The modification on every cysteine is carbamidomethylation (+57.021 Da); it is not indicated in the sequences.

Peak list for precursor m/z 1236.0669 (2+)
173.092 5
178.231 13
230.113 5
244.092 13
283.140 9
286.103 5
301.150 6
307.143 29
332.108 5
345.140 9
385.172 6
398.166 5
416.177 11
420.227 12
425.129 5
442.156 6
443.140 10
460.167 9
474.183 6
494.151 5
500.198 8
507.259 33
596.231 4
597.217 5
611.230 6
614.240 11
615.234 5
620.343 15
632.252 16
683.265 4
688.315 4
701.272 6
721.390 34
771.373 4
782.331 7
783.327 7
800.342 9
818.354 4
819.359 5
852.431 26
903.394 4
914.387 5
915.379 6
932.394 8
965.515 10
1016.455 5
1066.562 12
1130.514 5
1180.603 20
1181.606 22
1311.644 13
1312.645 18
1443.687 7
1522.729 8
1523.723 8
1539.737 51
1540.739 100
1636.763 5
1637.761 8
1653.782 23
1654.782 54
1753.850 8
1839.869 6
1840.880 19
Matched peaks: {"307.143": "y2 +CK", "420.227": "y3 +L", "507.259": "y4 +S", "620.343": "y5 +L", "721.390": "y6 +T", "852.431": "y7 +M", "965.515": "y8 +L", "1066.562": "y9 +T", "1180.603": "y10 +N", "1311.644": "y11 +M", "1539.737": "y13 +PM", "1653.782": "y14 +N", "1839.869": "y16 +SV", "173.092": "b2 +AT", "301.150": "b3 +Q", "416.177": "b4 +D", "632.252": "b6 +N[Deamidated]T", "818.354": "b8 +SV", "932.394": "b9 +N", "1636.763": "y14-NH3", "283.140": "b3-H2O", "398.166": "b4-H2O", "614.240": "b6-H2O", "701.272": "b7-H2O", "800.342": "b8-H2O", "914.387": "b9-H2O", "230.113": "internal-TQ", "244.092": "internal-QD", "332.108": "internal-DN[Deamidated]T", "345.140": "internal-TQD", "460.167": "internal-TQDN[Deamidated]", "474.183": "internal-NPMM", "688.315": "internal-PMMNTL", "1181.606": "y10 13C", "1312.645": "y11 13C", "1637.761": "y14-NH3 13C"}
Call: ATQDN[Deamidated]TSVNPMMNTLMTLSLCK
Estimated probability: 0.90
PTMs: deamidation on N5
Formula: C100H171N27O37S4
Precursor error: -0.8 ppm
Measured neutral mass: 2470.119 Da
Order not shown by the fragments: A1-T2, N5-T6, S7-V8, P10-M11, C21-K22

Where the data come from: The sample comes from Magallana hongkongensis. Larval shell proteins resuspended in 8 M urea, reduced with TCEP, alkylated with iodoacetamide, quenched with DTT, trypsin digested, C18 desalted; nanoLC (Ultimate 3000) with Orbitrap Fusion Lumos MS/MS. The sample: material: larval shell; time: larva. The protease here was trypsin. Peptides were fragmented with HCD and the spectra were recorded on Orbitrap Fusion Lumos.